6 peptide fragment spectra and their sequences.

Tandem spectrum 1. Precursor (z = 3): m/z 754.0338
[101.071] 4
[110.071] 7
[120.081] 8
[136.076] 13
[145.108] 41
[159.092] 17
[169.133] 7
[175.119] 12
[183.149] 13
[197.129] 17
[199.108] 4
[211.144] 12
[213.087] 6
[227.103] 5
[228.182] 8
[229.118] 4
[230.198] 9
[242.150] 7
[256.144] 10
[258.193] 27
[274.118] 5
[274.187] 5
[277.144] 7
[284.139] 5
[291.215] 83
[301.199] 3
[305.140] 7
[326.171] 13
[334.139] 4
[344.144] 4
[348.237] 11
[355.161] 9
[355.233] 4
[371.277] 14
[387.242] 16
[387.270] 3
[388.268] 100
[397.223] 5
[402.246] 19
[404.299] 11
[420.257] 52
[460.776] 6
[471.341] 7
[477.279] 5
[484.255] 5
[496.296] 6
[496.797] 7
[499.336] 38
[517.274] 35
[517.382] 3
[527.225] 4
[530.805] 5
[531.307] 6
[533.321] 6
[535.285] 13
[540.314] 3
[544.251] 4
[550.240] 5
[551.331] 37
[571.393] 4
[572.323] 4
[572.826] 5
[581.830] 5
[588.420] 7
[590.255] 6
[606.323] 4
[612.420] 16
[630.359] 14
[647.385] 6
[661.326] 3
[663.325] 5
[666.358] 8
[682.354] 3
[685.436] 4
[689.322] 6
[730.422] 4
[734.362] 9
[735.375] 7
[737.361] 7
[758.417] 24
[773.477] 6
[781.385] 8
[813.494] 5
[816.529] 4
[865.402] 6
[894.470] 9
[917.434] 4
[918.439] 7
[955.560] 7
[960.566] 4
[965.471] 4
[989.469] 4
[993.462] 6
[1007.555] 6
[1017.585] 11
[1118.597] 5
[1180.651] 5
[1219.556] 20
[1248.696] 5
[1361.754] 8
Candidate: [iTRAQ4plex]-GLSDLQPWPEQMAIAC[Carbamidomethyl]GSR [0.98]
Marked peaks:
| m/z | ion |
|---|---|
| 101.07 | Imm-Q |
| 145.11 | whole tag |
| 159.09 | Imm-W |
| 175.12 | y1 |
| 402.25 | b3 |
| 517.27 | b4 |
| 550.24 | y5 |
| 630.36 | b5 |
| 663.33 | y6 |
| 730.42 | a6 |
| 734.36 | y7 |
| 758.42 | b6 |
| 865.40 | y8 |
| 993.46 | y9 |
| 1219.56 | y11 |

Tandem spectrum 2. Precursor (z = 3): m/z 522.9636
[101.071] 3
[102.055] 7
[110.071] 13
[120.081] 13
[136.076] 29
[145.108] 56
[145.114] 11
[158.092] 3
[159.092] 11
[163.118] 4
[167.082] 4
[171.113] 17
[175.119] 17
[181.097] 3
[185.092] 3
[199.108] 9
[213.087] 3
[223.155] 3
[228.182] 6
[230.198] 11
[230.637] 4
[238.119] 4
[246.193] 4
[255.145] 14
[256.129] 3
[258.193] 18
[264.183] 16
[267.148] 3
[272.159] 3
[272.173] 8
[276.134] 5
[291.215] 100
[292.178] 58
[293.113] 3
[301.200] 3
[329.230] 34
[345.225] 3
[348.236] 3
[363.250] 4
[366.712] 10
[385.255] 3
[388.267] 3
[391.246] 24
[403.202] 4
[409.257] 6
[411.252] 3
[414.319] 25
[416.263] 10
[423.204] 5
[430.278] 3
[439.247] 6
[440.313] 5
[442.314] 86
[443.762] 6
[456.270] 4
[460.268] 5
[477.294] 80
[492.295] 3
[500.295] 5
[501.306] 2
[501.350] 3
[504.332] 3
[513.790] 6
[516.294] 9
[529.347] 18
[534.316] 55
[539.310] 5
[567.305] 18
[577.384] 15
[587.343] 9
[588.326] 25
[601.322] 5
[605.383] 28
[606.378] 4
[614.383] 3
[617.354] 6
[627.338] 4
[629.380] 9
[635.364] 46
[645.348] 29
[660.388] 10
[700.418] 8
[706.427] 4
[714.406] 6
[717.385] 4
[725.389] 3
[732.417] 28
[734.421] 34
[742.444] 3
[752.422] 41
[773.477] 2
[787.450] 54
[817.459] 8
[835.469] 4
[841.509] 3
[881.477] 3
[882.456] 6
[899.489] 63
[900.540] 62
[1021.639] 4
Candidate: [iTRAQ4plex]-IALYETPTGWK[iTRAQ4plex] [0.99]
Marked peaks:
| m/z | ion |
|---|---|
| 102.06 | Imm-E |
| 136.08 | Imm-Y |
| 145.11 | whole tag |
| 159.09 | Imm-W |
| 171.11 | TP-28 internal |
| 181.10 | TP-18 internal |
| 199.11 | TP internal |
| 230.20 | a1 |
| 230.64 | y2-17(2+) |
| 238.12 | PTG-18 internal |
| 256.13 | PTG internal |
| 258.19 | b1 |
| 291.22 | y1 |
| 293.11 | YE internal |
| 329.23 | b2 |
| 366.71 | y5(2+) |
| 414.32 | a3 |
| 442.31 | b3 |
| 460.27 | y2-17 |
| 477.29 | y2 |
| 534.32 | y3 |
| 577.38 | a4 |
| 605.38 | b4 |
| 617.35 | y4-18 |
| 635.36 | y4 |
| 706.43 | a5 |
| 714.41 | y5-18 |
| 732.42 | y5 |
| 734.42 | b5 |
| 817.46 | b6-18 |
| 835.47 | b6 |

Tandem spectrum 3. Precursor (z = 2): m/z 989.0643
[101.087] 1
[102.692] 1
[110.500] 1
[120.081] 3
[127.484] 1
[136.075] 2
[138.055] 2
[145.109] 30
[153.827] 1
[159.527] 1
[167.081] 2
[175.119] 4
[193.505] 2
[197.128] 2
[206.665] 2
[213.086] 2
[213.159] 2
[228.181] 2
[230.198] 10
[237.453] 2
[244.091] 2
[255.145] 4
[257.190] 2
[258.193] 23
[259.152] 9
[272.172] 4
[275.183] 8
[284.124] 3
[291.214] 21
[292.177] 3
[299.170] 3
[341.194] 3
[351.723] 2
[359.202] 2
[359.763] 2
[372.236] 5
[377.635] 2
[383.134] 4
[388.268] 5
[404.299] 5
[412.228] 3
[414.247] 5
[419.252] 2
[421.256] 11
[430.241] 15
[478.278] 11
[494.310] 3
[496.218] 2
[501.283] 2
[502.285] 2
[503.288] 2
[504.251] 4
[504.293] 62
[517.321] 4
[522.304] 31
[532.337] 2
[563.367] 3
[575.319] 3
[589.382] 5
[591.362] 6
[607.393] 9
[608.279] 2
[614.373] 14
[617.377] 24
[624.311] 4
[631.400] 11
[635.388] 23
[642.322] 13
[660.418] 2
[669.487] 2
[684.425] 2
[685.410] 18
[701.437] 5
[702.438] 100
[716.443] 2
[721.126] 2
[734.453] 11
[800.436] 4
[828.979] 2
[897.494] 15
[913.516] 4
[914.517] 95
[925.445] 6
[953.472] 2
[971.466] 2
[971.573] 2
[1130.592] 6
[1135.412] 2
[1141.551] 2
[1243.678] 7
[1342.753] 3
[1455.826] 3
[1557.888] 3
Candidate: [iTRAQ4plex]-LYTLVLTDPDAPSRK[iTRAQ4plex] [0.99]
Marked peaks:
| m/z | ion |
|---|---|
| 136.08 | Imm-Y |
| 145.11 | whole tag |
| 213.09 | DP internal |
| 213.16 | LV internal |
| 230.20 | a1 |
| 258.19 | b1 |
| 284.12 | PDA internal |
| 291.21 | y1 |
| 341.19 | PSR internal |
| 412.23 | APSR internal |
| 421.26 | b2 |
| 494.31 | a3 |
| 504.29 | b3-18 |
| 517.32 | y3-17 |
| 522.30 | b3 |
| 607.39 | a4 |
| 614.37 | y4-17 |
| 617.38 | b4-18 |
| 624.31 | PDAPSR internal |
| 631.40 | y4 |
| 635.39 | b4 |
| 684.43 | y5-18 |
| 685.41 | y5-17 |
| 702.44 | y5 |
| 716.44 | b5-18 |
| 734.45 | b5 |
| 800.44 | y6-17 |
| 897.49 | y7-17 |
| 914.52 | y7 |
| 1130.59 | y9 |
| 1243.68 | y10 |
| 1342.75 | y11 |
| 1455.83 | y12 |

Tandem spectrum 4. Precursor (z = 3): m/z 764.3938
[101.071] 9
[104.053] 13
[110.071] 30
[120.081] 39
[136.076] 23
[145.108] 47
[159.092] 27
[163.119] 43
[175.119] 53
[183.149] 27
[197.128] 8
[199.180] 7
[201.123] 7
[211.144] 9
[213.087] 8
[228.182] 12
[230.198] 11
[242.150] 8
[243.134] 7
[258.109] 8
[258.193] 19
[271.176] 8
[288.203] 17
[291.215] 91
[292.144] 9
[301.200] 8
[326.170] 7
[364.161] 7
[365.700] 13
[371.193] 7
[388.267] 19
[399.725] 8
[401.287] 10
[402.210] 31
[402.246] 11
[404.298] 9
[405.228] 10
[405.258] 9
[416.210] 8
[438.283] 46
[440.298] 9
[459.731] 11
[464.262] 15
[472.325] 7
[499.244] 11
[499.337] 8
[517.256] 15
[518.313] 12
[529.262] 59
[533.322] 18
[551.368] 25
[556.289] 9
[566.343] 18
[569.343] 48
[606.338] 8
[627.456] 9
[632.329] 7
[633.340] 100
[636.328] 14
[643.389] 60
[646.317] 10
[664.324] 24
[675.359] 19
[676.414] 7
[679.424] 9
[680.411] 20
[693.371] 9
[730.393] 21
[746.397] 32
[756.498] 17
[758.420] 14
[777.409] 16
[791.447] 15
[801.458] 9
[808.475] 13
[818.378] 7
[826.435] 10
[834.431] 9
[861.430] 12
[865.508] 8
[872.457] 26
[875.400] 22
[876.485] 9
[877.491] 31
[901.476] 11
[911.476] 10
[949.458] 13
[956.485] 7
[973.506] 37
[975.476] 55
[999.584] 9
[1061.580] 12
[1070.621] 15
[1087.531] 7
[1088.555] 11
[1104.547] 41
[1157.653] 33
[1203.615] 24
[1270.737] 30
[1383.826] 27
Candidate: [iTRAQ4plex]-M[Oxidation]LLDPMGGIVMTNDGNAILR [0.99]
Marked peaks:
| m/z | ion |
|---|---|
| 104.05 | Imm-M |
| 145.11 | whole tag |
| 175.12 | y1 |
| 271.18 | y2-17 |
| 288.20 | y2 |
| 292.14 | b1 |
| 326.17 | LDP internal |
| 401.29 | y3 |
| 405.23 | b2 |
| 472.33 | y4 |
| 518.31 | b3 |
| 569.34 | y5-17 |
| 633.34 | b4 |
| 643.39 | y6 |
| 730.39 | b5 |
| 758.42 | y7 |
| 861.43 | b6 |
| 872.46 | y8 |
| 911.48 | b8-64 |
| 956.49 | y9-17 |
| 973.51 | y9 |
| 975.48 | b8 |
| 1088.56 | b9 |
| 1104.55 | y10 |
| 1203.62 | y11 |

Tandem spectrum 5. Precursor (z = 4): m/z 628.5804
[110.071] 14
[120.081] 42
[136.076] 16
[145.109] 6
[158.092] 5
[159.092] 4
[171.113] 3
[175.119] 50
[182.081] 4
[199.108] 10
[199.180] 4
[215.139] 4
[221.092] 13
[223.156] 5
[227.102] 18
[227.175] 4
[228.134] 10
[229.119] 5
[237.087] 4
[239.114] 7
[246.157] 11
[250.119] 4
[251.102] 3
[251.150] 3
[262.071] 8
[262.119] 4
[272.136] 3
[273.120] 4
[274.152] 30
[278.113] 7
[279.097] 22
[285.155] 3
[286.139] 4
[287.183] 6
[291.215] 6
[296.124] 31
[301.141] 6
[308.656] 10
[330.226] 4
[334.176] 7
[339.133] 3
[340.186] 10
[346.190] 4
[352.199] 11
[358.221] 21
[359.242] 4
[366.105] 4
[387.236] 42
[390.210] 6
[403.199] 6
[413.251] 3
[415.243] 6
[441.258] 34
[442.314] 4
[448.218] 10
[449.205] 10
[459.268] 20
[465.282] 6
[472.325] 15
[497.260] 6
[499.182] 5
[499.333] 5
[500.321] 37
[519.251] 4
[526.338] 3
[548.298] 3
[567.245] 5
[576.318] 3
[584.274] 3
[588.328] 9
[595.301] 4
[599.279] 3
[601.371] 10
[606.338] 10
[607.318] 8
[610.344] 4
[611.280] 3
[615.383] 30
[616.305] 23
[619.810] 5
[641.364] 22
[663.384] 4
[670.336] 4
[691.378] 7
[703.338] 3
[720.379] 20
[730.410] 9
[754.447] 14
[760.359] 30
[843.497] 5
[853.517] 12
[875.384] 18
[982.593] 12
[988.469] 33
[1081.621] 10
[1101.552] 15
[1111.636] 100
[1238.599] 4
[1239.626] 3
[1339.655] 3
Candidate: [iTRAQ4plex]-AAATFNPELITHILDGSPENTR [0.99]
Marked peaks:
| m/z | ion |
|---|---|
| 110.07 | Imm-H |
| 120.08 | Imm-F |
| 145.11 | whole tag |
| 158.09 | y1-17 |
| 175.12 | y1 |
| 286.14 | LDG internal |
| 287.18 | b2 |
| 308.66 | y5(2+) |
| 330.23 | a3 |
| 340.19 | PEL internal |
| 352.20 | ITH internal |
| 358.22 | b3 |
| 390.21 | y3 |
| 441.26 | b4-18 |
| 459.27 | b4 |
| 465.28 | LITH internal |
| 519.25 | y4 |
| 588.33 | b5-18 |
| 599.28 | y5-17 |
| 606.34 | b5 |
| 616.31 | y5 |
| 619.81 | y11(2+) |
| 670.34 | y12(2+) |
| 691.38 | PELITH internal |
| 703.34 | y6 |
| 720.38 | b6 |
| 760.36 | y7 |
| 875.38 | y8 |
| 988.47 | y9 |
| 1101.55 | y10 |
| 1339.66 | y12 |

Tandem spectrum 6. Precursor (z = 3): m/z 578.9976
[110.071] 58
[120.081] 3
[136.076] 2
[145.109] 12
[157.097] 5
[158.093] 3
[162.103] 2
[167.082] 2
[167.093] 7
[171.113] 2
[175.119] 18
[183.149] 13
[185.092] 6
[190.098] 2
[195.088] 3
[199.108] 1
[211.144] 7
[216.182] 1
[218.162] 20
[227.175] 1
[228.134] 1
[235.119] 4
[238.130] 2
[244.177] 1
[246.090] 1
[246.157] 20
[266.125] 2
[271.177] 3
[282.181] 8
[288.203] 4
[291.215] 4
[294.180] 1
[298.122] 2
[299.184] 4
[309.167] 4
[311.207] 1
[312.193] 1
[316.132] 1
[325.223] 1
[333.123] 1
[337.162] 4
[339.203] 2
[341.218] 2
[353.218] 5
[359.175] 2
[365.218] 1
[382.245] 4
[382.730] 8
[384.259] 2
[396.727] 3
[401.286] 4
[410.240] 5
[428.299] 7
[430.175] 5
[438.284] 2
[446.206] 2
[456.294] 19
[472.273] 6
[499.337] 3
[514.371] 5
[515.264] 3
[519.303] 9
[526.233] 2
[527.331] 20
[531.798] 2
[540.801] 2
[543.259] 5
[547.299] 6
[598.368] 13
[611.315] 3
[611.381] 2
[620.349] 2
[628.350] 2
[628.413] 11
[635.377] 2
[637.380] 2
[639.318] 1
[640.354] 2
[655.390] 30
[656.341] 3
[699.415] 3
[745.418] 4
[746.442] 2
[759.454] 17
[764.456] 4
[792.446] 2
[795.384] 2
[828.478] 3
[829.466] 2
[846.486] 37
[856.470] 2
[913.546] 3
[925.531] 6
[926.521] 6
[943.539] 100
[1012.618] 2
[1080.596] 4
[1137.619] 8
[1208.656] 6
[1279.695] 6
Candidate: [iTRAQ4plex]-TPIAAGHPSMNLLLR [0.99]
Marked peaks:
| m/z | ion |
|---|---|
| 110.07 | Imm-H |
| 145.11 | whole tag |
| 157.10 | PS-28 internal |
| 158.09 | y1-17 |
| 167.08 | PS-18 internal |
| 167.09 | GH-28 internal |
| 175.12 | y1 |
| 183.15 | PI-28 internal |
| 185.09 | PS internal |
| 195.09 | GH internal |
| 211.14 | PI internal |
| 218.16 | a1 |
| 227.18 | LL internal |
| 228.13 | NL internal |
| 235.12 | HP internal |
| 246.09 | MN internal |
| 246.16 | b1 |
| 266.13 | AGH internal |
| 271.18 | y2-17 |
| 282.18 | PIA internal |
| 288.20 | y2 |
| 298.12 | PSM-18 internal |
| 316.13 | PSM internal |
| 333.12 | SMN internal |
| 337.16 | AAGH internal |
| 341.22 | NLL internal |
| 353.22 | PIAA internal |
| 359.18 | MNL internal |
| 384.26 | y3-17 |
| 396.73 | b7(2+) |
| 401.29 | y3 |
| 410.24 | PIAAG internal |
| 428.30 | a3 |
| 430.18 | PSMN internal |
| 438.28 | b3-18 |
| 446.21 | SMNL internal |
| 456.29 | b3 |
| 472.27 | y8(2+) |
| 499.34 | a4 |
| 514.37 | y4 |
| 527.33 | b4 |
| 531.80 | y9-18(2+) |
| 540.80 | y9(2+) |
| 543.26 | PSMNL internal |
| 547.30 | PIAAGH internal |
| 598.37 | b5 |
| 611.32 | b11(2+) |
| 611.38 | y5-17 |
| 628.41 | y5 |
| 637.38 | b6-18 |
| 640.35 | y12(2+) |
| 655.39 | b6 |
| 656.34 | PSMNLL internal |
| 745.42 | y14(2+) |
| 759.45 | y6 |
| 764.46 | a7 |
| 792.45 | b7 |
| 828.48 | y7-18 |
| 829.47 | y7-17 |
| 846.49 | y7 |
| 925.53 | y8-18 |
| 926.52 | y8-17 |
| 943.54 | y8 |
| 1080.60 | y9 |
| 1137.62 | y10 |
| 1208.66 | y11 |
| 1279.70 | y12 |

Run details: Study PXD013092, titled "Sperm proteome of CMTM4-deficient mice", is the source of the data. Sample organism: Mus musculus. For digestion, trypsin was used. The instrument was Q Exactive.